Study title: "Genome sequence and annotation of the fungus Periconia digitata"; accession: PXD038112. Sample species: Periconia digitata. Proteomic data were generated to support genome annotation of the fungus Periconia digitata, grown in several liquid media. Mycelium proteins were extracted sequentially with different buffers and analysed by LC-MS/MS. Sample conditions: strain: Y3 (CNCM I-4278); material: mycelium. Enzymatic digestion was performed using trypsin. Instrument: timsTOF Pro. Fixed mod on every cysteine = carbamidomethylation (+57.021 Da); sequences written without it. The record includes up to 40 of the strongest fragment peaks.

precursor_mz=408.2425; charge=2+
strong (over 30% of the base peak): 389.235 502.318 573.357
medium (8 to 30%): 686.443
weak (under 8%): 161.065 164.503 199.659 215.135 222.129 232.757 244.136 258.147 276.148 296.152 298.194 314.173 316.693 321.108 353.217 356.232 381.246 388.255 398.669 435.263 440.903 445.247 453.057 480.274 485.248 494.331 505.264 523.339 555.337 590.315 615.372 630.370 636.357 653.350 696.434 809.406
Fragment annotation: y3+ at 389.235; y4+ at 502.318; y5+ at 573.357; y6+ at 686.443; b3+ at 314.173; y2-H2O+ at 258.147; y5-H2O+ at 555.337; a2+ at 215.135
Candidate: ELAILEK
Reliability: 0.95
Other contenders: none
Precursor mass error: -11.7 ppm | Explained intensity: 78% | Cleavages seen: 4 of 6 | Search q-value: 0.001 | Organism: Periconia digitata | Precursor neutral mass: 814.470 Da